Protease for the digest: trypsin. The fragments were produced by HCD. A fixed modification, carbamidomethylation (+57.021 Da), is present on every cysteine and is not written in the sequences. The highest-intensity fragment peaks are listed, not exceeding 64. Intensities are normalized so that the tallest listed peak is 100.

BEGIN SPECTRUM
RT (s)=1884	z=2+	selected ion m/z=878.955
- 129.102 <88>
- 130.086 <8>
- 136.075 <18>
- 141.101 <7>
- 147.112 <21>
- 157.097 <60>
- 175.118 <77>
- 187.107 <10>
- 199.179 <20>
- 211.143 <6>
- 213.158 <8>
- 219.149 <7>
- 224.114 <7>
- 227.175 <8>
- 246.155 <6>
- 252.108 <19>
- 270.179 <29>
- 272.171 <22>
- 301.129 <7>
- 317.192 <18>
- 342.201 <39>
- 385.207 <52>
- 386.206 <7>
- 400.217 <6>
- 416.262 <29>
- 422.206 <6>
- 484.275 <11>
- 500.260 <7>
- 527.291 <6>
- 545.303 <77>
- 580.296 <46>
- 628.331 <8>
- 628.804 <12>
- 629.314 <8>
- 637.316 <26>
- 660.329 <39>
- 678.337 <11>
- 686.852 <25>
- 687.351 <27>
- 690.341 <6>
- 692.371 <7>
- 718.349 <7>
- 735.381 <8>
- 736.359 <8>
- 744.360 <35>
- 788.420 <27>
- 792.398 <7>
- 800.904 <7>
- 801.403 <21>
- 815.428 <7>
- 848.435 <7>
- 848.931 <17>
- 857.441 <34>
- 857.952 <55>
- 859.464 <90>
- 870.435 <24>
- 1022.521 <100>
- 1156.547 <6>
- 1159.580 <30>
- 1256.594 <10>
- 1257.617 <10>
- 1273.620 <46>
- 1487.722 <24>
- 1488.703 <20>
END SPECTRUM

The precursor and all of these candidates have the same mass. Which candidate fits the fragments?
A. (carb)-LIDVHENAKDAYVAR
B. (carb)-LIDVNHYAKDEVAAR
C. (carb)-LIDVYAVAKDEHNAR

Option B: (carb)-LIDVNHYAKDEVAAR. Matched b and y ion counts: 12 for A, 22 for B and 12 for C.

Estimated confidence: secure
Fragment ions:
129.102,a1
136.075,immonium Y
157.097,b1
175.118,y1
224.114,int NH-28
246.155,y2
252.108,int NH
270.179,b2
301.129,int HY
317.192,y3
385.207,b3
386.206,y7-17^2
416.262,y4
484.275,b4
500.260,int HYAK
527.291,y5-18
545.303,y5
580.296,y10^2
628.804,y11-17^2
637.316,y11^2
660.329,y6
678.337,y12-17^2
686.852,y12^2
687.351,y12^2 iso1
718.349,b6-17
735.381,b6
744.360,y13^2
788.420,y7
792.398,y14-17^2
800.904,y14^2
859.464,y8
870.435,prec-17^2
1022.521,y9
1159.580,y10
1256.594,y11-17
1273.620,y11
1487.722,y13